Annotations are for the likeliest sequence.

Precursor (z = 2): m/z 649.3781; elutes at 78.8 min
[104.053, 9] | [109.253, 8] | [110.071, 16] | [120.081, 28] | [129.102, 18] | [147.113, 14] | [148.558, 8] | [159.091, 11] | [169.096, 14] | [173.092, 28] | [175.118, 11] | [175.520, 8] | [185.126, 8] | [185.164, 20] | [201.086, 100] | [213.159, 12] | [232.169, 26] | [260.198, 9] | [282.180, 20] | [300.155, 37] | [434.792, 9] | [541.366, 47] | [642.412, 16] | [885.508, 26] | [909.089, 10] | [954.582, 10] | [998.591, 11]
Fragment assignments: 147.113 is y1 +K, 260.198 is y2 +L, 541.366 is y5 +PAI, 642.412 is y6 +T, 885.508 is y8 +GW, 998.591 is y9 +L, 201.086 is b2 +AE, 300.155 is b3 +V, 129.102 is y1-H2O, 173.092 is a2, 169.096 is internal PA, 185.126 is internal AI, 185.164 is internal VL-CO, 213.159 is internal VL, 282.180 is internal PAI, 159.091 is Imm-W
Proposed peptide: AEVLGWTPAILK
Match confidence: 0.99
Formula: C62H100N14O16; Matched intensity: 73%; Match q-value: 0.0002; From protein: histidine kinase (NITMOv2_3002, A0A0K2GFP7); Protein positions: 355-366; Organism: Nitrospira moscoviensis; Neutral mass: 1296.742 Da; Order taken from the database: A1-E2, G5-W6, P8-I10

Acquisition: The material is from Nitrospira moscoviensis. Proteins were proteolysed with trypsin. Measurements were performed with Q Exactive as the instrument.